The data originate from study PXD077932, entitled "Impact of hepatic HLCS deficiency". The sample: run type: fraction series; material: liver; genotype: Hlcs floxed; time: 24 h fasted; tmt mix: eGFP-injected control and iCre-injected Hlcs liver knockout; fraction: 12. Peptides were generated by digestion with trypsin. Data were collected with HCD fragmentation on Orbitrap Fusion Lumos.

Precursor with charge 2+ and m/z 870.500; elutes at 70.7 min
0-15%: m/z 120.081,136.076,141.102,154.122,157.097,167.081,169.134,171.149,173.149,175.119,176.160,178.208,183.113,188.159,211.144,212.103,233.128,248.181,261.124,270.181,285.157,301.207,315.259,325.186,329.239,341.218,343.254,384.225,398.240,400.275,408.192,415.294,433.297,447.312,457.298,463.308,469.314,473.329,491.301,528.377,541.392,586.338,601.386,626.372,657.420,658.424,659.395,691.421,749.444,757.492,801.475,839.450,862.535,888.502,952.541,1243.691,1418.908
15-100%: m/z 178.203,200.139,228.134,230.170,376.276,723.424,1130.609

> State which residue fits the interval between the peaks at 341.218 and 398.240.
The match is glycine (G): gap 57.022, residue mass 57.021.

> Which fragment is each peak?
y1 at 376.276, y2 at 463.308, y3 at 626.372, y4 at 723.424, y7 at 1130.609, y8 at 1243.691, b2 at 228.134, b3 at 341.218, b4 at 398.240, a2 at 200.139, int(IGV) at 270.181, int(PYF) at 408.192, Imm-F at 120.081, Imm-Y at 136.076, whole tag at 230.170

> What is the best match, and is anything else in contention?
NIIGVIPYFPYSK[TMT6plex] [secure, 99%]

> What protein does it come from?
Phosphoribosyl pyrophosphate synthase-associated protein 1 (Prpsap1, Q9D0M1), residues 91 to 103.

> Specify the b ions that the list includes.
b2, b3 and b4.